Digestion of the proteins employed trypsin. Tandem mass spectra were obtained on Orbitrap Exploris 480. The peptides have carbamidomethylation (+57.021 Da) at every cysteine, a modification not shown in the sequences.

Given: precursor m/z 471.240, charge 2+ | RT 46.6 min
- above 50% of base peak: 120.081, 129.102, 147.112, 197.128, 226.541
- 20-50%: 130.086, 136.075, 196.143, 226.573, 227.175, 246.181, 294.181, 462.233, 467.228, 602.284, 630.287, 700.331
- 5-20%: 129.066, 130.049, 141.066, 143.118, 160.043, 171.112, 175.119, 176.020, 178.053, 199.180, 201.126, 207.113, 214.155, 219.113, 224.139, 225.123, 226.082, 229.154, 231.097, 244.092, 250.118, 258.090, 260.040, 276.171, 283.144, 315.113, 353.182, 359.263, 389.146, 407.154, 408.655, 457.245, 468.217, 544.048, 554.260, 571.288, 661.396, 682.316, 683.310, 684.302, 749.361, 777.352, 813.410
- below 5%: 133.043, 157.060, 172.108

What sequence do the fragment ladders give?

The 2+ precursor at m/z 471.240 corresponds to a neutral mass of 940.465 Da.

y ladder (C-terminus first), start = water + proton (19.018):
y1 147.112: +128.094 = K
y2 294.181: +147.069 = F
y3 457.245: +163.064 = Y
y4 571.288: +114.043 = N
y5 700.331: +129.043 = E
y6 813.410: +113.079 = L/I
Step from the final y ion to the whole peptide (MH+): 128.06 = Q

The peptide matched here is QLENYFK; its mass is calculated as 940.465 Da. Caveat: nothing in these steps tells L from I.

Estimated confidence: very high
What each peak is:
y1	147.112
y2	294.181
y3	457.245
y4	571.288
y5	700.331
y6	813.410
y1-H2O	129.102
y1-NH3	130.086
y2-H2O	276.171
y4-NH3	554.260
y5-H2O	682.316
y5-NH3	683.310
b2-H2O	224.139
b2-NH3	225.123
b3-H2O	353.182
b4-H2O	467.228
b5-H2O	630.287
b6-H2O	777.352
a2	214.155
p-H2O++	462.233
int. EN-H2O	226.082
int. EN	244.092
int. ENY-H2O	389.146
int. ENY	407.154
F immonium	120.081
Y immonium	136.075